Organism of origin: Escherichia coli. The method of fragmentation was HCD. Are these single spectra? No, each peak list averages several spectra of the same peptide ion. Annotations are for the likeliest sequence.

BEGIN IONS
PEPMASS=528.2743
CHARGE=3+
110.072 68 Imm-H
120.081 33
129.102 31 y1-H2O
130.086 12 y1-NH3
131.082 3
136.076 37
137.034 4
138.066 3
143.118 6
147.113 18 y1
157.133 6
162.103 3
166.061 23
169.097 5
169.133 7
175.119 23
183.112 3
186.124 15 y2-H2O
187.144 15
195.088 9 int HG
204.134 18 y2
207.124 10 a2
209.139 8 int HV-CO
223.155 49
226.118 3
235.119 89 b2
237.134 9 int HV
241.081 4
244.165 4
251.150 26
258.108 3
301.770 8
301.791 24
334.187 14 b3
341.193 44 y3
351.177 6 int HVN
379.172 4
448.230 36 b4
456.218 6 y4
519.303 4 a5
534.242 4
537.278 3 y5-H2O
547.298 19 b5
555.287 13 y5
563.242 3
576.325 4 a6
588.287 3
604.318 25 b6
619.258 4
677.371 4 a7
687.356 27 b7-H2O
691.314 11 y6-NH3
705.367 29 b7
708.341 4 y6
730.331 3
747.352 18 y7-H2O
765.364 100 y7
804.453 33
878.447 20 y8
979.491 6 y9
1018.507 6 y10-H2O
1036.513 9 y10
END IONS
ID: PHVNVGTIGH[Oxidation]VDHGK
Posterior probability: 99%
Lower-ranked matches: -
Elemental formula: C68H107N23O21; Bond coverage: 13 of 14